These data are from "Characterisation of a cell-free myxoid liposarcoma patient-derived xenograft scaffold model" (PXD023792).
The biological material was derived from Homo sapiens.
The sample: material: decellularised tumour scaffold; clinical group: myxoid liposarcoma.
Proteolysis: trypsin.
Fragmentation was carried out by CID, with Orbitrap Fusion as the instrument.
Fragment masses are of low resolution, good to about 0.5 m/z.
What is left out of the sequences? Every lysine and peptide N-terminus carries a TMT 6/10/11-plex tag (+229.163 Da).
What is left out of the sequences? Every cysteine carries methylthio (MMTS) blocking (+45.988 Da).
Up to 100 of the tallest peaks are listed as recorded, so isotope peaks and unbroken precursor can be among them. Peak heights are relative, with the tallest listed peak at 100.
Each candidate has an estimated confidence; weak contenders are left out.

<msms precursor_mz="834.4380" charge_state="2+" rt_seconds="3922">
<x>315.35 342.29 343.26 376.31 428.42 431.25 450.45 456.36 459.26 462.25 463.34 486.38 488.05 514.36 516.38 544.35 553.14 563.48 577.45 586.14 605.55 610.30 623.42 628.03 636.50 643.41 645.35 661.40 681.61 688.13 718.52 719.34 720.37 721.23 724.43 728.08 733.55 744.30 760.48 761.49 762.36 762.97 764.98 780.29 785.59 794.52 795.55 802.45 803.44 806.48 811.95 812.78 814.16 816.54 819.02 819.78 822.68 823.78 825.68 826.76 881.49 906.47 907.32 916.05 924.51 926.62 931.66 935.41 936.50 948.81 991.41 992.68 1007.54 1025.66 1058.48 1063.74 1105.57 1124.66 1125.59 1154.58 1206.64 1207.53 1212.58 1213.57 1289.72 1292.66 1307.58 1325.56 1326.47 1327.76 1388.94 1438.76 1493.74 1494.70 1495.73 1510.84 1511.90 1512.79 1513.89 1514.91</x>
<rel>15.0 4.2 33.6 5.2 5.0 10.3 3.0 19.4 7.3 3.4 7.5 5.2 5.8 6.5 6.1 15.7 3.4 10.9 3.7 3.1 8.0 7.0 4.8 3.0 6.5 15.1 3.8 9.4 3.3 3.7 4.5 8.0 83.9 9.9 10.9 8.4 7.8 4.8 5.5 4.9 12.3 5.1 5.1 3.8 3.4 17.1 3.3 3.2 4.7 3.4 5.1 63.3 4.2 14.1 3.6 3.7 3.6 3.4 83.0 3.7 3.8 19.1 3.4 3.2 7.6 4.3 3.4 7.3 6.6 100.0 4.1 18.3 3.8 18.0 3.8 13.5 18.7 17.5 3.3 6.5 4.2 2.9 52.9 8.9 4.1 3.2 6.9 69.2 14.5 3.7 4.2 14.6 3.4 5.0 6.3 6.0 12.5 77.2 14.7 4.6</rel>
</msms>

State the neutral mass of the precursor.
1666.861 Da, i.e. (m/z − 1.00728) × 2.

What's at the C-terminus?
That is arginine (R).

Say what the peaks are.
| m/z | ion |
|---|---|
| 462.25 | y4 |
| 563.48 | y5 |
| 733.55 | y7 |
| 1063.74 | y10 |
| 1212.58 | y11 |
| 1325.56 | y12 |
| 343.26 | b1 |
| 456.36 | b2 |
| 720.37 | b4 |
| 935.41 | b6 |
| 1105.57 | b8 |
| 1206.64 | b9 |
| 1493.74 | b12 |
| 1289.72 | b10-H2O |
| 315.35 | a1 |
| 428.42 | a2 |
| 577.45 | a3 |
| 806.48 | a5 |
| 816.54 | b5-H2O or y8-H2O |
| 825.68 | prec-H2O++ |
| 721.23 | b4 iso1 |
| 1207.53 | b9 iso1 |
| 1213.57 | y11 iso1 |
| 1326.47 | y12 iso1 |

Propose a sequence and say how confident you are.
1. IICDNTGITTVSR | high, 99%

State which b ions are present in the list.
b1, b2, b4, b6, b8, b9 and b12.

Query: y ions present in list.
y4, y5, y7, y10, y11 and y12.